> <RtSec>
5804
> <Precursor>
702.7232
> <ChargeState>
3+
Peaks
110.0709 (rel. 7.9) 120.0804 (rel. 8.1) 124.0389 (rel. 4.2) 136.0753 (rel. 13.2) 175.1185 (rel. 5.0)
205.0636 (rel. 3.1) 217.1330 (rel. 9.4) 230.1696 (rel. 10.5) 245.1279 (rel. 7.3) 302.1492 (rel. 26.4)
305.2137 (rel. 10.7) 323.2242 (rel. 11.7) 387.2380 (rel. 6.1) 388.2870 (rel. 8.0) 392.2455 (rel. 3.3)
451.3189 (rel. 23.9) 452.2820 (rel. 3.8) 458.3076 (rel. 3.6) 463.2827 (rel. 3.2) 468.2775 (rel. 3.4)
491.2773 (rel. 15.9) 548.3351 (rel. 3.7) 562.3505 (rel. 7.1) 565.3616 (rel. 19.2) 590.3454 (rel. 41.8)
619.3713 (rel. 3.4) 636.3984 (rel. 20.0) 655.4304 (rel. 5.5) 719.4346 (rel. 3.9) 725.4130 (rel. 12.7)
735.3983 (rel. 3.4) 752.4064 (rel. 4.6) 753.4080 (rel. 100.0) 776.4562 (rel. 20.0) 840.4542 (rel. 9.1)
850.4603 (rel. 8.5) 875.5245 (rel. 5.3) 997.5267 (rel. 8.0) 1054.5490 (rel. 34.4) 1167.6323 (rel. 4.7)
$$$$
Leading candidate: (+304.21)-GEVYPFGIVGM(+15.99)ANK(+304.21)
Conf.: firm, 99%
Alternative assignments: none found
Modifications: a TMTpro tag on the N-terminus, oxidation on M11 and a TMTpro tag on K14; Calculated mass: 2105.1476 Da; Precursor mass error: +0.1 ppm; Bonds covered: 11 of 13; Protein: Cold shock domain-containing protein E1 (Csde1, Q91W50); Protein positions: 629-642; Taxon: Mus musculus; Residues whose order the peaks leave open: G1-E2, G10-M11
Assignments:
- 451.3189: y1 +K(+304.21)
- 565.3616: y2 +N
- 636.3984: y3 +A
- 840.4542: y5 +GM(+15.99)
- 491.2773: b2 +(+304.21)-GE
- 590.3454: b3 +V
- 753.4080: b4 +Y
- 850.4603: b5 +P
- 997.5267: b6 +F
- 1054.5490: b7 +G
- 1167.6323: b8 +I
- 548.3351: y2-NH3
- 619.3713: y3-NH3
- 719.4346: y4-CH4SO
- 776.4562: y5-CH4SO
- 875.5245: y6-CH4SO
- 735.3983: b4-H2O
- 463.2827: a2
- 562.3505: a3
- 725.4130: a4
- 205.0636: int GM(+15.99)
- 217.1330: int PF-CO
- 245.1279: int PF
- 302.1492: int PFG
- 120.0804: F immonium
- 136.0753: Y immonium
- 305.2137: tag ion

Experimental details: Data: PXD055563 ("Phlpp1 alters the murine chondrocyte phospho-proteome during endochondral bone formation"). Source organism: Mus musculus. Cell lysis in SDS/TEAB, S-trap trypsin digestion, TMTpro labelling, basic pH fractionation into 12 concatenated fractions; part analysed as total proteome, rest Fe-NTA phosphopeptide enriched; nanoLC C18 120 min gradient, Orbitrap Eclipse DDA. Sample conditions: material: chondrocytes; extract: total protein (unenriched); fraction: 12. Digestion of the proteins employed trypsin.